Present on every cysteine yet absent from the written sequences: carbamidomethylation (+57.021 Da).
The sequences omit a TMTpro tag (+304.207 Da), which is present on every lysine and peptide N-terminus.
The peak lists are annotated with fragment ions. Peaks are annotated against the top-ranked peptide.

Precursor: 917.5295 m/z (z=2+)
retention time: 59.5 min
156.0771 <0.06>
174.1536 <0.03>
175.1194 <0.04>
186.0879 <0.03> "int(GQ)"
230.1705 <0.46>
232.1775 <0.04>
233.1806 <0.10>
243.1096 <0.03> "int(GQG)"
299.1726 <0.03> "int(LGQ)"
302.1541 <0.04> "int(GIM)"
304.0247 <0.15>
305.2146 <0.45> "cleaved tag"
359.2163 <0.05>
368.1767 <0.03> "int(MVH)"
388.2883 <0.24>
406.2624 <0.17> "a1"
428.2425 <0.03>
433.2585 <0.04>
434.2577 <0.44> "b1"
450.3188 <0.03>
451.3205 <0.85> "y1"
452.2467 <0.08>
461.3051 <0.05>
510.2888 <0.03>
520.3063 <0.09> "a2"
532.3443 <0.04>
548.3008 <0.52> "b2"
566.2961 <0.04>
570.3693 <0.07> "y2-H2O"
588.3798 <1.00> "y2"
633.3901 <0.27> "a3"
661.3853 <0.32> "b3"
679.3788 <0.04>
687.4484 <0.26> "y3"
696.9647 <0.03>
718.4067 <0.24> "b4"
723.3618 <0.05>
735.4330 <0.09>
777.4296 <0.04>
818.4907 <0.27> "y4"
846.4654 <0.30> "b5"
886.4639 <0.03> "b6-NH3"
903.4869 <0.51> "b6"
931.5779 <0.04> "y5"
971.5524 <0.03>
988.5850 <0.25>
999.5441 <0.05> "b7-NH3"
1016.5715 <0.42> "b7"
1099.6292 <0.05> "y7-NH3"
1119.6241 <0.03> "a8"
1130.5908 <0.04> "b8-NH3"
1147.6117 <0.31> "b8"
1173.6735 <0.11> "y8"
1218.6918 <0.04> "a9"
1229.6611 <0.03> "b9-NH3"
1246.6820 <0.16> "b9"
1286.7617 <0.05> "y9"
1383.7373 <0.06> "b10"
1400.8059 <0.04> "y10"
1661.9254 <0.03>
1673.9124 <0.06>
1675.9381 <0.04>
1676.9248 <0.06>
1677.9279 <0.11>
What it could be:
- ENLGQGIMVHK, 99%
Modified residues: only the fixed ones | Elemental formula: C68[13C]14H138N18[15N]4O22S | Theoretical neutral mass: 1833.0428 Da | Matched intensity: 76% | Backbone bonds with an ion: 10 of 10 | Protein: Epoxide hydrolase 1 (Ephx1, P07687) | Location: 376-386 | Organism: Rattus norvegicus | Order taken from the database: none

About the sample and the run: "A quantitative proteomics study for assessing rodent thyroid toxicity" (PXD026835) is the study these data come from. Taxonomy: Rattus norvegicus. Sample conditions: strain: Wistar (RjHan:WI), male; material: liver; fraction: 1. The proteins were cleaved with trypsin. Instrument: Q Exactive HF; fragmentation: HCD.